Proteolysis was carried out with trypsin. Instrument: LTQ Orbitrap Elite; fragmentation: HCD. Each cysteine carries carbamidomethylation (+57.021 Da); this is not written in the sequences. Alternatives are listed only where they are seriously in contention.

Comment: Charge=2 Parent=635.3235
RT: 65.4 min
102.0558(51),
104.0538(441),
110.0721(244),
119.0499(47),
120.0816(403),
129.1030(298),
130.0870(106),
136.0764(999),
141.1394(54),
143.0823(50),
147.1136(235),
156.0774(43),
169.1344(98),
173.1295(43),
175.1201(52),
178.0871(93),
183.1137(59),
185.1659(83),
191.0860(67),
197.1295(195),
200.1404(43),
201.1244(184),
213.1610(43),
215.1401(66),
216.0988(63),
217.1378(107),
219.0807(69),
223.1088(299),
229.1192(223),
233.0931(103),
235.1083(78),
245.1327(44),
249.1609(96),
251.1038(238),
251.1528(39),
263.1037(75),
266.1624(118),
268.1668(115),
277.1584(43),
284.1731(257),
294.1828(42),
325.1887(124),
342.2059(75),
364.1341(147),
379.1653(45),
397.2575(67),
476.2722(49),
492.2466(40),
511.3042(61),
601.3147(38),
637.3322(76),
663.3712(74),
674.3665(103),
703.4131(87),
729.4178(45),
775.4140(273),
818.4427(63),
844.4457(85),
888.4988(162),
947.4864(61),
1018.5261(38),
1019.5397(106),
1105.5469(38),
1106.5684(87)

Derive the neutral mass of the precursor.
Evaluating 2 × (m/z − 1.00728) gives 1268.632 Da.

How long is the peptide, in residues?
A total of 10 residues.

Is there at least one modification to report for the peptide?
None to report.

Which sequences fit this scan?
YSMLTYNLHK (99%)

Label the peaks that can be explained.
104.05 (Imm-M), 110.07 (Imm-H), 129.10 (y1-18), 130.09 (y1-17), 136.08 (Imm-Y), 147.11 (y1), 191.09 (SM-28 internal), 197.13 (LT-18 internal), 215.14 (LT internal), 217.14 (ML-28 internal), 219.08 (SM internal), 223.11 (a2), 233.09 (b2-18), 245.13 (ML internal), 251.10 (b2), 251.15 (LH internal), 266.16 (y2-18), 284.17 (y2), 364.13 (b3-18), 379.17 (TYN internal), 397.26 (y3), 492.25 (LTYN internal), 511.30 (y4), 674.37 (y5), 775.41 (y6), 888.50 (y7), 1019.54 (y8), 1106.57 (y9)

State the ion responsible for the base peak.
m/z 136.0764 is due to Imm-Y, that is, the immonium ion of tyrosine.

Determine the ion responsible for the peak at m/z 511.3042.
What appears at m/z 511.3042 is y4, namely the last 4 residues (NLHK), charge 1+.

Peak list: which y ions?
y1, y2, y3, y4, y5, y6, y7, y8 and y9.

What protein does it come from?
Hydroxyacyl-thioester dehydratase (CAALFM_C403200CA, A0A1D8PLR8), residues 188 to 197.